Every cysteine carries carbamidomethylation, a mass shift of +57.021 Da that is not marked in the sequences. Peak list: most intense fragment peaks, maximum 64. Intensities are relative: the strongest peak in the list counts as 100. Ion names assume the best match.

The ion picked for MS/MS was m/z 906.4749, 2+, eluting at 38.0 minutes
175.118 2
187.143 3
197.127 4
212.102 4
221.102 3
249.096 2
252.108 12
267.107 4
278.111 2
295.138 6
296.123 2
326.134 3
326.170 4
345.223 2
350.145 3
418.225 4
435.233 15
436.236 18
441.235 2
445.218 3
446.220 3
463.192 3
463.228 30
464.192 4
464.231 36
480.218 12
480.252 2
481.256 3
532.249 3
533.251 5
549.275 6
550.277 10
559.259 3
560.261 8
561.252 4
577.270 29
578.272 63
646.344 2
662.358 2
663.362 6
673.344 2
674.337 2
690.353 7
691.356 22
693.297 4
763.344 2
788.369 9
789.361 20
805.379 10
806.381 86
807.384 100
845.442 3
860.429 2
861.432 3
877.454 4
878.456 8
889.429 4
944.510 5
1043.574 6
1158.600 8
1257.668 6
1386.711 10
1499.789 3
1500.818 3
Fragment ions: 175.118 (y1 +R) | 345.223 (y3 +LG) | 845.442 (y8) | 944.510 (y9 +V) | 1043.574 (y10 +V) | 1158.600 (y11 +D) | 1257.668 (y12 +V) | 1386.711 (y13 +E) | 1499.789 (y14 +I) | 212.102 (b2 +NP) | 295.138 (b3-H2O) | 296.123 (b3-NH3)
Proposed sequence: NPTIEVDVVTENGVLGR (confidence 90%)
Error: -4.0 ppm; Cleavages seen: 10 of 16; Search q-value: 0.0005; Protein: Enolase (eno, A5FN12); Residues: 18-34; Protein's organism: Flavobacterium johnsoniae; Precursor neutral mass: 1810.935 Da; Specificity: one end was not made by the enzyme; Residues whose order the peaks leave open: N1-P2, T10-V14, L15-G16

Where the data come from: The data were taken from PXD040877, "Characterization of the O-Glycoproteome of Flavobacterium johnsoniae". Sample from Flavobacterium johnsoniae UW101. Sample conditions: strain: UW101; material: soluble fraction; extract: SDS-PAGE gel bands, trypsin digest. Digestion protease: trypsin. Tandem mass spectra were obtained on Orbitrap Fusion Lumos.